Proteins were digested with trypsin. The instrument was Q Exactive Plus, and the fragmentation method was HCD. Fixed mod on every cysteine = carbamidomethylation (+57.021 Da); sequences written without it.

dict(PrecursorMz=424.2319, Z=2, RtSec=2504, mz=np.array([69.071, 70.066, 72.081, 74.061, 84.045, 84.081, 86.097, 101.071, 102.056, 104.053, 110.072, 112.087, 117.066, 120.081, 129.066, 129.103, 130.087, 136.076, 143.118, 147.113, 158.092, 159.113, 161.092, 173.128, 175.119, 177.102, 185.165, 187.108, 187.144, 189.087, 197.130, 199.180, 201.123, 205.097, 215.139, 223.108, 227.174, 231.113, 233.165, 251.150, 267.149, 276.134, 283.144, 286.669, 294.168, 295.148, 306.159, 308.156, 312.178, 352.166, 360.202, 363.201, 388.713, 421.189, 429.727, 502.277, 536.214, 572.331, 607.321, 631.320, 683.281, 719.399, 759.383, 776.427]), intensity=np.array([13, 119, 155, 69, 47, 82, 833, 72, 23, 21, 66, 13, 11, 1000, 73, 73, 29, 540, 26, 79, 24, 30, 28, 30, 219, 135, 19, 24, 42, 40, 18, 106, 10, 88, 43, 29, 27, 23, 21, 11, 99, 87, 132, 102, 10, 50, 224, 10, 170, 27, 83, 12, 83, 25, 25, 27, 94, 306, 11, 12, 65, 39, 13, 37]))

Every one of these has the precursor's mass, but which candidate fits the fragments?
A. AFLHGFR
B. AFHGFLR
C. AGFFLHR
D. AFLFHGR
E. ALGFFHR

Result: C, AGFFLHR.

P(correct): 99%
Fragment ions:
ion	m/z
immonium L/I	86.097
a2	101.071
immonium H	110.072
immonium R-NH3	112.087
immonium F	120.081
b2	129.066
y1-NH3	158.092
y1	175.119
int GF-CO	177.102
int GF	205.097
int LH	251.150
b3	276.134
y4^2	286.669
y2-H2O	294.168
y2-NH3	295.148
y2	312.178
int GFF	352.166
y5^2	360.202
y6^2	388.713
y4	572.331
y5	719.399
y6	776.427